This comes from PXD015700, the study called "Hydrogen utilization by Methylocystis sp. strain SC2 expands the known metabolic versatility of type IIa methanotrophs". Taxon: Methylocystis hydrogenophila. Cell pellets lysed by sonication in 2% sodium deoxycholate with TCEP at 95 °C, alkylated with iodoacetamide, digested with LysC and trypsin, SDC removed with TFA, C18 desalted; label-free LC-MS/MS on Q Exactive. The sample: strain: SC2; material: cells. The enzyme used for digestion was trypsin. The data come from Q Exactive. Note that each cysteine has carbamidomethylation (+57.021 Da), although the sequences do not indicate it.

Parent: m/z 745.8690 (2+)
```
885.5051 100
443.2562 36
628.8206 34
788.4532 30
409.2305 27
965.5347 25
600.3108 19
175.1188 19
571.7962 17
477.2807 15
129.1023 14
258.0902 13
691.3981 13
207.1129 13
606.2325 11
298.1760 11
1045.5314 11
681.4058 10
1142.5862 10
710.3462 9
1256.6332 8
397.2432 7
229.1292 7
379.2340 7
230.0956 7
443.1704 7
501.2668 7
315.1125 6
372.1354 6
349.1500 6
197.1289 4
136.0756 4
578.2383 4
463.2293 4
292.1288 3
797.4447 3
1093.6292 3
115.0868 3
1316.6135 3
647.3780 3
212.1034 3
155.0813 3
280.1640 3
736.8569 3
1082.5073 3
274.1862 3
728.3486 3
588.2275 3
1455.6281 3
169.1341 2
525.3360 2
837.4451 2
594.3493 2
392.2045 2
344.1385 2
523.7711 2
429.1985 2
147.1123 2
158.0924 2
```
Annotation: y1 (175.1188); y3 (409.2305); y5 (594.3493); y6 (691.3981); y7 (788.4532); y8 (885.5051); y8^2 (443.2562); y9 (1045.5314); y10 (1142.5862); y10^2 (571.7962); y11^2 (600.3108); y12 (1256.6332); y12^2 (628.8206); y13^2 (710.3462); b3 (292.1288); b4 (349.1500); b6 (606.2325); b11 (1082.5073); b13 (1316.6135); y1-17 (158.0924); y3-17 (392.2045); b6-18 (588.2275); a2 (207.1129); a6 (578.2383); p-18^2 (736.8569); internal GP (155.0813); internal GGP (212.1034); internal PC-28 (230.0956); internal PC (258.0902); internal GPC (315.1125); internal GGPC (372.1354); internal PPPGK (477.2807); imm. Y (136.0756)
Suggested sequence: AYGGPCPPPGKPHR, probability 99%
Modified residues: only the fixed ones
Molecular formula: C66H99N21O17S
Calculated mass: 1489.7249 Da
Explained intensity: 76%
Backbone bonds with an ion: 11 of 13
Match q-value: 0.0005
Measured neutral mass: 1489.723 Da